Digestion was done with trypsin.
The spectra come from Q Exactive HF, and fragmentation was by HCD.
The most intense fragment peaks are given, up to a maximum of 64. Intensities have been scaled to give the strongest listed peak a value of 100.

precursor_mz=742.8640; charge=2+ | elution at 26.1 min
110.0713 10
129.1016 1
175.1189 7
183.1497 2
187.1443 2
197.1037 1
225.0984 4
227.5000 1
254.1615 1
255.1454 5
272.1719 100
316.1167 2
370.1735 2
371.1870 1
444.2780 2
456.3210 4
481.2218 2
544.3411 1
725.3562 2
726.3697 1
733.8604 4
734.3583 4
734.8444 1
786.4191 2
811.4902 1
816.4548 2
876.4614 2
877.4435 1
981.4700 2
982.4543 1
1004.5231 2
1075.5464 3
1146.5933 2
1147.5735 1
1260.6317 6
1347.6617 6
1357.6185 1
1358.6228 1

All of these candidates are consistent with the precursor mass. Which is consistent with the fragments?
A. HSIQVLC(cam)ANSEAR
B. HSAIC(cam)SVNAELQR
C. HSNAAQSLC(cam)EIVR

C, that is, HSNAAQSLC(cam)EIVR.

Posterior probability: 0.99
Peak assignments: 175.1189 -> y1, 876.4614 -> y7, 1004.5231 -> y8, 1075.5464 -> y9, 1146.5933 -> y10, 1260.6317 -> y11, 1347.6617 -> y12, 225.0984 -> b2, 481.2218 -> b5, 197.1037 -> a2, 733.8604 -> precursor-H2O++, 734.3583 -> precursor-NH3++, 110.0713 -> immonium H